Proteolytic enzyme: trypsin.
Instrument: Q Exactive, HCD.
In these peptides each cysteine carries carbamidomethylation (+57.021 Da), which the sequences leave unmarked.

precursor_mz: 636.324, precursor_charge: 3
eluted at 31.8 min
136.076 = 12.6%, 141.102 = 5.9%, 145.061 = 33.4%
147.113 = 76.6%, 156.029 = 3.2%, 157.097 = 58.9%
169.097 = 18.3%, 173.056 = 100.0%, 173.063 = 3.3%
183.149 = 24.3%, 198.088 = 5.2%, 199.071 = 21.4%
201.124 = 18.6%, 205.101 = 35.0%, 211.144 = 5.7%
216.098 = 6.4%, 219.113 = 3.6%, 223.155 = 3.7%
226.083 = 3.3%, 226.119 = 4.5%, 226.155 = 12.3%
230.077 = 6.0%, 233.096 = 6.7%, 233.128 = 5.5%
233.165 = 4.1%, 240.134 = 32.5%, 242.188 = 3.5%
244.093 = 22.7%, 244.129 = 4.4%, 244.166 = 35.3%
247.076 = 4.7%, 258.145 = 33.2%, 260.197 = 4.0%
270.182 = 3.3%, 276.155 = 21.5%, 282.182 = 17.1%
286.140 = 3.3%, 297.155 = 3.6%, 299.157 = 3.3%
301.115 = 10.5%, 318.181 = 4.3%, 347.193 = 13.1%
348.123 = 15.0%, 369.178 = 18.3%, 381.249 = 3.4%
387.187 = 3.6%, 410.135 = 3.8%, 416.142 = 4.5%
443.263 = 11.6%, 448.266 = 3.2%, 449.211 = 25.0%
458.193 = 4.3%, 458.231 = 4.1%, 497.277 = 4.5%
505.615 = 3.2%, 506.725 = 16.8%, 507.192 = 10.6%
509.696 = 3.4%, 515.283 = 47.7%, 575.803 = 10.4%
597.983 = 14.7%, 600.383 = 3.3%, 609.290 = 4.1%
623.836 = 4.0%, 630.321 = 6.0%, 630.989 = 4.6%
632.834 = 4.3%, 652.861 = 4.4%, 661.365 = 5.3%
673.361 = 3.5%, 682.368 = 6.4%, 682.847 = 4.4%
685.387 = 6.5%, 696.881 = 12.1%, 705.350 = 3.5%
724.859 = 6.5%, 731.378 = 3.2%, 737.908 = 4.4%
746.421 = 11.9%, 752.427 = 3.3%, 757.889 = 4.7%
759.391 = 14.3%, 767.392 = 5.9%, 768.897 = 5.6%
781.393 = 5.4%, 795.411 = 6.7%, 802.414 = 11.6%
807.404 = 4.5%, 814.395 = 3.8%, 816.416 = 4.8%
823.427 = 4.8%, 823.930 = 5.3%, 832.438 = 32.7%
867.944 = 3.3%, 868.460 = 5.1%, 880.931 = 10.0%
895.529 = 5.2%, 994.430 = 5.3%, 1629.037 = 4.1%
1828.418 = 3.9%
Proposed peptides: no peptide assigned
Observed mass: 1905.950 Da